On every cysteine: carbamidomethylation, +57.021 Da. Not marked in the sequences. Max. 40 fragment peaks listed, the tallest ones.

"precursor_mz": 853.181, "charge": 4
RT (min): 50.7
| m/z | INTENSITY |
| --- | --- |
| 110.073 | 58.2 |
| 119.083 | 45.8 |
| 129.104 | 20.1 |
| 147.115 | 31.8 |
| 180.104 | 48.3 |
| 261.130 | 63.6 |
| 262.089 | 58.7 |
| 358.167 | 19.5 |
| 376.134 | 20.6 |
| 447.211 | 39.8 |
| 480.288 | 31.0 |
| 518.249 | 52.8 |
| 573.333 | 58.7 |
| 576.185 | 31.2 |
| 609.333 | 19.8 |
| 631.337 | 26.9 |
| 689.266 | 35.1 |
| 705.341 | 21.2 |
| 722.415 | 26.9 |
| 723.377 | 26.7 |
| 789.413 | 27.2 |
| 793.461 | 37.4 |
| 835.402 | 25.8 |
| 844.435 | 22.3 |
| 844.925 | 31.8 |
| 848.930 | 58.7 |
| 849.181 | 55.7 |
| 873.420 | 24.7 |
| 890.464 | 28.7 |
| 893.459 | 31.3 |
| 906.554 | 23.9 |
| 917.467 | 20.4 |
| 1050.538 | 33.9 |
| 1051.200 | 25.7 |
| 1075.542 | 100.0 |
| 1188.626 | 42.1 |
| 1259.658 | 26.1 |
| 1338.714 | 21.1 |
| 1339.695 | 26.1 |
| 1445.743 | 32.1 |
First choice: TCNMLLHNEGAGHTALLHTSSEELALEYGLK
How sure: weak
Ions assigned:
mz,ion
110.073,imm(H)
129.104,y1-H2O
147.115,y1
262.089,b2
376.134,b3
480.288,y4
609.333,y5
722.415,y6
793.461,y7
848.930,parent-NH3^4
849.181,parent-NH3^4 isotope

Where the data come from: The sample: material: bacterial cells; medium: meat simulation medium; time: exponential growth phase. Proteolysis was carried out with trypsin. Data were collected with HCD fragmentation on Q Exactive HF-X.